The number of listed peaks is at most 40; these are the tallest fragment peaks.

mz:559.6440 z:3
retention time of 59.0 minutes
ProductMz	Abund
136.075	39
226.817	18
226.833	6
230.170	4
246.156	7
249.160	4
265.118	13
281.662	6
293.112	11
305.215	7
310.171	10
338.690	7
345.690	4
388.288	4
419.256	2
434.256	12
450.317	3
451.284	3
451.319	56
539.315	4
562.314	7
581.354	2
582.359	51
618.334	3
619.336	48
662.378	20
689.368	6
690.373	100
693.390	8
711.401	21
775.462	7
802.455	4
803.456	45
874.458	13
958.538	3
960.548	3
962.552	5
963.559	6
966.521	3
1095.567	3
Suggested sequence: [TMTpro]-EQGAIYEMK[TMTpro] - near certain, 99%
Modifications: a TMTpro tag on the N-terminus and a TMTpro tag on K9
Calculated monoisotopic mass: 1675.9100 Da
Error: +0.1 ppm
Backbone bonds with an ion: 8 of 8
Taxon: Bdellovibrio bacteriovorus
Residues the ladder does not order: none
Fragment annotation:
ion	m/z
Imm-Y	136.075
int YE-CO	265.118
int YE	293.112
whole tag	305.215
b1+	434.256
y1+	451.319
b2+	562.314
y2+	582.359
b3+	619.336
a4+	662.378
b4+	690.373
y3-H2O+	693.390
y3+	711.401
a5+	775.462
b5+	803.456
y4+	874.458
b6+	966.521
b7+	1095.567

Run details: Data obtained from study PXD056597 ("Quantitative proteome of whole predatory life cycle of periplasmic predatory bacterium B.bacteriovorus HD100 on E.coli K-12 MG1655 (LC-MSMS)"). Origin (species): Bdellovibrio bacteriovorus HD100. Proteolysis: trypsin. Spectra from Orbitrap Fusion Lumos.